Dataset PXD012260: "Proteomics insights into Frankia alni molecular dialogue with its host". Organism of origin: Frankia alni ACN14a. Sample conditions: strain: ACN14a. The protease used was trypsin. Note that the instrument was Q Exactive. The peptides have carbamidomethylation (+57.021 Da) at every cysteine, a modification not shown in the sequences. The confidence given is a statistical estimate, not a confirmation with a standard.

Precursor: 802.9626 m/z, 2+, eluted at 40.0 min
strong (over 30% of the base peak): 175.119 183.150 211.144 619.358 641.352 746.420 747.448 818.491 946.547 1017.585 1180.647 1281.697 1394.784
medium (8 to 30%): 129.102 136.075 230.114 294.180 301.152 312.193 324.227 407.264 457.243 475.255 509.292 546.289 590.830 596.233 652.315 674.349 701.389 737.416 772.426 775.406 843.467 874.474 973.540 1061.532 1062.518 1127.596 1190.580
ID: IPLTYAQAKPYLAR (confidence 0.99)
Mods: none
Explained intensity: 81%
Bond coverage: 10 of 13
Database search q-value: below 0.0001
Assignments: 175.119 (y1), 619.358 (y5), 747.448 (y6), 818.491 (y7), 946.547 (y8), 1017.585 (y9), 509.292 (y9 2+), 1180.647 (y10), 590.830 (y10 2+), 1281.697 (y11), 641.352 (y11 2+), 1394.784 (y12), 746.420 (y13 2+), 211.144 (b2), 324.227 (b3), 737.416 (y13-H2O 2+), 407.264 (b4-H2O), 183.150 (a2), 294.180 (int. PLT-H2O), 312.193 (int. PLT), 475.255 (int. PLTY), 546.289 (int. PLTYA), 674.349 (int. PLTYAQ), 136.075 (imm Y)